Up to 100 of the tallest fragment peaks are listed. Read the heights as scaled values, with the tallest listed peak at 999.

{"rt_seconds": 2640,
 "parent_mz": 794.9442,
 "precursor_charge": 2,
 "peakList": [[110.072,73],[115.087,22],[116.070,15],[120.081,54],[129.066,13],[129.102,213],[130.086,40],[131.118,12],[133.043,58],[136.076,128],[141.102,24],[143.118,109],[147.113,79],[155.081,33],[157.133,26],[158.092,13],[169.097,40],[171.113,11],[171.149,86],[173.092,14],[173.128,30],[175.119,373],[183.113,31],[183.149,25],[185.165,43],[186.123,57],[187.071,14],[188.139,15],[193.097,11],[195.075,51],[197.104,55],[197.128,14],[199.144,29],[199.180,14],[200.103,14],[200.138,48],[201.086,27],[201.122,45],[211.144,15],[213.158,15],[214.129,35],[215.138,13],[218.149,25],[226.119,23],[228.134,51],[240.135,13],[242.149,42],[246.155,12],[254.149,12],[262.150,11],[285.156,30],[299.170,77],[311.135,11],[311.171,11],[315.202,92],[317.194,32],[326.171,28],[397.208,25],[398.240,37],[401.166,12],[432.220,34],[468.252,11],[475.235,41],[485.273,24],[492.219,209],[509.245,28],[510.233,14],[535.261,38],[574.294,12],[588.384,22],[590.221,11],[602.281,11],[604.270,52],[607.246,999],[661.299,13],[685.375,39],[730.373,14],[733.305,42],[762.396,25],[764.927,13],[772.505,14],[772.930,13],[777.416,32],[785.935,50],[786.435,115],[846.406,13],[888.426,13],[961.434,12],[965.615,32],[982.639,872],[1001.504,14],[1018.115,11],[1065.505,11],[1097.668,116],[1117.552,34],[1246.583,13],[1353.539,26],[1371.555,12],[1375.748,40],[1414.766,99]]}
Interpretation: GRYDDPIAIATLKR, 0.99
Elemental formula: C70H117N21O21 | Bonds covered: 7 of 13 | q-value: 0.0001 | Residues whose order the peaks leave open: G1-R2, Y3-D4, P6-I7, A10-K13
Assigned peaks:
y1 175.12
y5 588.38
y7 772.51
y9 982.64
y10 1097.67
y12 1375.75
b2 214.13
b4 492.22
b5 607.25
b8 888.43
b9 1001.50
b13 1414.77
y1-NH3 158.09
y9-NH3 965.62
b2-NH3 197.10
b5-NH3 590.22
precursor-H2O++ 785.94
precursor-NH3++ 786.44
internal AT-H2O 155.08
internal AT 173.09
internal PI-CO 183.15
internal TL-H2O 197.13
internal PI 211.14
internal TL 215.14
internal DPI 326.17
internal DPIA 397.21
imm. Y 136.08

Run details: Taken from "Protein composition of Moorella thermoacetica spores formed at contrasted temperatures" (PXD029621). The sample comes from Moorella thermoacetica ATCC 39073. Recorded for this sample: strain: ATCC 39073; material: spores; treatment: sporulation at 55 °C; medium: meat liver agar; extract: total spore protein extract. Digestion of the proteins employed trypsin. Acquisition details: instrument Exactive Plus, fragmentation HCD.